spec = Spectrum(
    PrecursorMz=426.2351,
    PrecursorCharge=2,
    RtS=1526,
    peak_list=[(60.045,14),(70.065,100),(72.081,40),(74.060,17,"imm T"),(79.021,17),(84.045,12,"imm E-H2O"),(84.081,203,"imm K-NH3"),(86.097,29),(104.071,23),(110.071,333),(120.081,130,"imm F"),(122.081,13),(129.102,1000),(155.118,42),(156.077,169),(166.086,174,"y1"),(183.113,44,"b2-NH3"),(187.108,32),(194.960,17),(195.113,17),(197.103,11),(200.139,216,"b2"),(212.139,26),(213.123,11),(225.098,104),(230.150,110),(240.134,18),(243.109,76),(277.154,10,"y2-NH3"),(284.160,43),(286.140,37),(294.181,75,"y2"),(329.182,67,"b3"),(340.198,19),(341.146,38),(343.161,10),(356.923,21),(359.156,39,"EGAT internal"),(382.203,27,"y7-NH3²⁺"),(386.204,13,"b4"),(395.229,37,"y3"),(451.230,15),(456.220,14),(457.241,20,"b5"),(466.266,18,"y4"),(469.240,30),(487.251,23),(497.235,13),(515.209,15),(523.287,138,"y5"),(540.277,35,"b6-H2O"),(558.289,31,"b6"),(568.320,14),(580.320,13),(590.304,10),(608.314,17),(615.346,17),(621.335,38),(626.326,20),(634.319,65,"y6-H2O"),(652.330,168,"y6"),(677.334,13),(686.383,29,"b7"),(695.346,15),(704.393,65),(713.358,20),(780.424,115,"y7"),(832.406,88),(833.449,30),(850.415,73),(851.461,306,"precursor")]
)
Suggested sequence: AKEGATKF
Estimated probability: 99%
Calculated mass: 850.4549 Da; Precursor mass error: +0.9 ppm; Cleavages seen: 7 of 7; Protein: ADP-ribosylation factor GTPase-activating protein 1 (ARFGAP1, Q8N6T3); Location: 225-232; Organism: Homo sapiens; Neutral mass: 850.456 Da; Residues the ladder does not order: none
Probably mixed in: HSGLGGVSH (2+, m/z 425.71): 156.077 is y1 | 225.098 is b2 | 243.109 is y2 | 456.220 is y5 | 608.314 is b7 | 626.326 is y7 | 695.346 is b8 | 713.358 is y8

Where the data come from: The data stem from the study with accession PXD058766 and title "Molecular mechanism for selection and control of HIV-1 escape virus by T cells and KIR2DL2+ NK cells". Organisms in this study: Homo sapiens and Human immunodeficiency virus 1. Protease: none. MS instrument: Q Exactive HF.